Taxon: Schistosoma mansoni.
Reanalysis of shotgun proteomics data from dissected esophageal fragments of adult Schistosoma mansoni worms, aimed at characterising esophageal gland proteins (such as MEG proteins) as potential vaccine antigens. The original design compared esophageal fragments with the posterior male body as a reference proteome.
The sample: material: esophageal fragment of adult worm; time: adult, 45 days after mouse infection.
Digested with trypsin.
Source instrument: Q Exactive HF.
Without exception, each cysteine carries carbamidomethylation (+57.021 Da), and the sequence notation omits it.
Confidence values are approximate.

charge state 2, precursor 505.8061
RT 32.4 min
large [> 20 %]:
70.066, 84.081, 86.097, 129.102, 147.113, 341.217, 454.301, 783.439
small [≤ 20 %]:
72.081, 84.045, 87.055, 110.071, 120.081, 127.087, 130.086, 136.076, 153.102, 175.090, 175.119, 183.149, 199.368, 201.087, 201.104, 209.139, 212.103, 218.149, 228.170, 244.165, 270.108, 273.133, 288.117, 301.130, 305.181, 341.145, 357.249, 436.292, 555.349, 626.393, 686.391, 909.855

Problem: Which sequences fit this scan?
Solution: KVPMTPPLK 99%

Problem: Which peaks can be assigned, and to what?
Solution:
70.066 immonium P
72.081 immonium V
84.081 immonium K-NH3
86.097 immonium L/I
129.102 y1-H2O
130.086 y1-NH3
147.113 y1
228.170 b2
357.249 y3
436.292 y4-H2O
454.301 y4
555.349 y5
686.391 y6
783.439 y7

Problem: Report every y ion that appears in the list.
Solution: y1, y3, y4, y5, y6 and y7.

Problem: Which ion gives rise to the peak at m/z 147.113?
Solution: m/z 147.113 is identified as y1, representing the last residue (K), charge 1+.